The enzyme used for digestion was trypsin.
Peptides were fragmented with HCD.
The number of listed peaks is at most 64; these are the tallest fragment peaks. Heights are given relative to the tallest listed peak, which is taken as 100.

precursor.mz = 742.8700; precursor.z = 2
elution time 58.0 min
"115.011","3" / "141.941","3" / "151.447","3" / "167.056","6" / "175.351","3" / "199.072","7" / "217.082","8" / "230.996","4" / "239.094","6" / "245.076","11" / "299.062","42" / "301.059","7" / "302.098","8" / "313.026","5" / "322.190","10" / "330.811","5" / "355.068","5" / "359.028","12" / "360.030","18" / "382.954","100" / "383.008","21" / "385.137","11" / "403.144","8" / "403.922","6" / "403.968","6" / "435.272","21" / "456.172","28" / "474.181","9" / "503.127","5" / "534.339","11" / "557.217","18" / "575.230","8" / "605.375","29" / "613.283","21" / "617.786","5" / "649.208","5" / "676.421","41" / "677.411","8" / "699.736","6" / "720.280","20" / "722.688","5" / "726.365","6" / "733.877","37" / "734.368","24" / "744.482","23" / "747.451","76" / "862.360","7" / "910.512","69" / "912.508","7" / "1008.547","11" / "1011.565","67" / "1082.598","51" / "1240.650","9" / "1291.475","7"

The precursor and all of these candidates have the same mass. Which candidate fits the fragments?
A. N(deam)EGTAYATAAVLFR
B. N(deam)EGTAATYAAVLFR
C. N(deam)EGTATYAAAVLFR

Answer: C
Matched fragment ions of the b and y series: 12 for A, 12 for B and 14 for C.

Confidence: 99%
Fragment annotation: a2+ = 217.08 | b2+ = 245.08 | b3+ = 302.10 | y2+ = 322.19 | b4-H2O+ = 385.14 | b4+ = 403.14 | y3+ = 435.27 | b5-H2O+ = 456.17 | b5+ = 474.18 | y4+ = 534.34 | b6-H2O+ = 557.22 | b6+ = 575.23 | y5+ = 605.38 | y6+ = 676.42 | b7-H2O+ = 720.28 | parent-H2O++ = 733.88 | parent-NH3++ = 734.37 | y7+ = 747.45 | b9-H2O+ = 862.36 | y8+ = 910.51 | y9+ = 1011.57 | y10+ = 1082.60